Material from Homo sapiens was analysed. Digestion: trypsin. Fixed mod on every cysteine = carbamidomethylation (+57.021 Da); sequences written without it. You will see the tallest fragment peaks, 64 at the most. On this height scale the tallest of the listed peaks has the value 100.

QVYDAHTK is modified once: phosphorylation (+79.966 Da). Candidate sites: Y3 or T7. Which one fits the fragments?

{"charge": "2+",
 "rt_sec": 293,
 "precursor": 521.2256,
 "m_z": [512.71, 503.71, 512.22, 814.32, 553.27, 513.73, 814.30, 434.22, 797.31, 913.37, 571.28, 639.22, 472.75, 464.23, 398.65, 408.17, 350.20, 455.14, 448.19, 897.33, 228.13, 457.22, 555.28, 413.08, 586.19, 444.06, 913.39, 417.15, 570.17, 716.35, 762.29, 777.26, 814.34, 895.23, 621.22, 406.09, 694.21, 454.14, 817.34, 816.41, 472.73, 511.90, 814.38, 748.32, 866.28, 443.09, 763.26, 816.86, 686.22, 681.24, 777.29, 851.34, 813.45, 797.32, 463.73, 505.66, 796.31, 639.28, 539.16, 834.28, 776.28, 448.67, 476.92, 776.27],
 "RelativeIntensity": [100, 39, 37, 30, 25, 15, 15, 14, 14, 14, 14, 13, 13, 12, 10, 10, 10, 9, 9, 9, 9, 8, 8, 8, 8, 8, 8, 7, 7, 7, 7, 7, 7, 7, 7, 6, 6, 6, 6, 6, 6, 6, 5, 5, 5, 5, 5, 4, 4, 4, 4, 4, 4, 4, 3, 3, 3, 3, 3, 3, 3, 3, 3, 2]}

Site assignment: Y3 (QVY[+79.9663]DAHTK). Localization to Y3 is in line with y5 at 571.28 and b4 at 586.19; localization to T7 is not.

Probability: 99%
Peak assignments: b2 at 228.13 | y6-H2O 2+ at 398.65 | y7-H2O 2+ at 448.19 | b3-NH3 at 454.14 | parent-H2O 2+ at 512.22 | parent-NH3 2+ at 512.71 | y5-H2O at 553.27 | y5 at 571.28 | b4 at 586.19 | b5-H2O at 639.22 | b6-H2O at 776.27 | b6-NH3 at 777.26 | y6-H2O at 796.31 | y6-H2O isotope at 797.32 | y6 at 814.32 | y7 at 913.39